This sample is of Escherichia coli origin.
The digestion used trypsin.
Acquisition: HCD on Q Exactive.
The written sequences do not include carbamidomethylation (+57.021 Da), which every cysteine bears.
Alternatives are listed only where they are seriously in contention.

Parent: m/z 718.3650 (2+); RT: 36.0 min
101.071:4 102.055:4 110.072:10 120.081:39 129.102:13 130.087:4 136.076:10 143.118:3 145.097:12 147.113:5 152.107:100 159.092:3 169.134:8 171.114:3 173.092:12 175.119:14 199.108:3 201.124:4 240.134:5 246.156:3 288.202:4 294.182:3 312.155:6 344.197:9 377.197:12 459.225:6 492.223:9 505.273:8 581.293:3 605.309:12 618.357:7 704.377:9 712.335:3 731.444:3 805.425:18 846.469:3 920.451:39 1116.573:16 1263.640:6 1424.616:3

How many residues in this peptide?
The peptide has 12 residues.

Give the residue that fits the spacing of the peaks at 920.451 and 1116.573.
Between the peaks lies a gap of 196.122, matching lysine (K) with crotonylation, for which the residue mass is 196.121.

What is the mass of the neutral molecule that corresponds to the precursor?
It is 1434.715 Da, since (m/z − 1.00728) × 2 gives that value.

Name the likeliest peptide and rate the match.
TAFK[Crotonyl]DTVIDMAR, probability 0.99

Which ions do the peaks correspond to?
* 175.119 = y1
* 246.156 = y2
* 377.197 = y3
* 492.223 = y4
* 605.309 = y5
* 704.377 = y6
* 805.425 = y7
* 920.451 = y8
* 1116.573 = y9
* 1263.640 = y10
* 173.092 = b2
* 145.097 = a2
* 201.124 = internal-TV
* 312.155 = internal-K[Crotonyl]D
* 344.197 = internal-FK[Crotonyl]
* 459.225 = internal-FK[Crotonyl]D
* 120.081 = imm F